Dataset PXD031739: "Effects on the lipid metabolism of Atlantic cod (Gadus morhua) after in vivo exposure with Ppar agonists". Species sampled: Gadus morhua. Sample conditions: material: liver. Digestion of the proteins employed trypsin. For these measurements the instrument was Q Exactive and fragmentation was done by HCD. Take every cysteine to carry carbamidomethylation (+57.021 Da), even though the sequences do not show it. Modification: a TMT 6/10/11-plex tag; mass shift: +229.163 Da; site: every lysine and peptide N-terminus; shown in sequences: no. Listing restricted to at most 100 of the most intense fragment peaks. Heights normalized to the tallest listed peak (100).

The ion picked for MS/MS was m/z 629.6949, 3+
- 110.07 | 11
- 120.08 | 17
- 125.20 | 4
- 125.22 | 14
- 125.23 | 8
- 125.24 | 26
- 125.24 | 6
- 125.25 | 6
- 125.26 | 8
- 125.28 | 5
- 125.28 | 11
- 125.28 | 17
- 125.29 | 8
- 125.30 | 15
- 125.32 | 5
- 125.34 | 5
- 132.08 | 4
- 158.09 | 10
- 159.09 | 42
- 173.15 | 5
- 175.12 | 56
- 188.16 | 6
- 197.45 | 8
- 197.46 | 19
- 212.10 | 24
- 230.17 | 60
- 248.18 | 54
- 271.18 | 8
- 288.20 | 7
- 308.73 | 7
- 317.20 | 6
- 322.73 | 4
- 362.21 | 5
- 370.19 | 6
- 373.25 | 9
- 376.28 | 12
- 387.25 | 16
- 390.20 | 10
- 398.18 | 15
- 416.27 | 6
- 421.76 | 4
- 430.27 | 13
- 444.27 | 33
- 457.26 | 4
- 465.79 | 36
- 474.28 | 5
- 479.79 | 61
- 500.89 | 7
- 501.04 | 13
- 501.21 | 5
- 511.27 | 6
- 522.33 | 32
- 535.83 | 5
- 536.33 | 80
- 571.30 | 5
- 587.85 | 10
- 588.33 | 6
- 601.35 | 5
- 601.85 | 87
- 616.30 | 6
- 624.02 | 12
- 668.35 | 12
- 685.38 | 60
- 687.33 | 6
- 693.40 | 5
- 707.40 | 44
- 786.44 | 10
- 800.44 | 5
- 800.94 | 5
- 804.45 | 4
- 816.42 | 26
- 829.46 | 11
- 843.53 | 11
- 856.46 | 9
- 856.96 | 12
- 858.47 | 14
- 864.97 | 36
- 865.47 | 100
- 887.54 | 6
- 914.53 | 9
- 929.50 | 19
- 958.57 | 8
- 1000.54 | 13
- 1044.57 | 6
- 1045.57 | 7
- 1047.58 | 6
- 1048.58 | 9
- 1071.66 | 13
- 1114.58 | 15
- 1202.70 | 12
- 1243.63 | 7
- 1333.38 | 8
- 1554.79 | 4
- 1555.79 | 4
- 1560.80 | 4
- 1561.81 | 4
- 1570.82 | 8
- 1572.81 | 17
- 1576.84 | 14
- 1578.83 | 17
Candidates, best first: {"GKENALMPNWLR": "99%"}
Mods: only the fixed ones
Calculated monoisotopic mass: 1886.0602 Da
Bonds covered: 11 of 11
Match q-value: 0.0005
Protein: Fumarylacetoacetase (FAH, A0A8C5ASQ3)
Observed mass: 1886.063 Da
Annotated peaks: 158.09: y1-NH3+, 159.09: immonium W, 175.12: y1+, 212.10: PN internal, 230.17: whole tag, 271.18: y2-NH3+, 288.20: y2+, 322.73: b2++, 387.25: b3++, 398.18: PNW internal, 444.27: b4++, 457.26: y3-NH3+, 474.28: y3+, 479.79: b5++, 511.27: PNWL internal, 536.33: b6++, 571.30: y4-NH3+, 588.33: y4+, 601.35: KEN internal, 601.85: b7++, 624.02: p-NH3+++, 668.35: y5-NH3+, 685.38: y5+, 707.40: b9++, 800.44: b10++, 800.94: y11++, 816.42: y6+, 887.54: b4+, 929.50: y7+, 958.57: b5+, 1000.54: y8+, 1071.66: b6+, 1114.58: y9+, 1202.70: b7+, 1243.63: y10+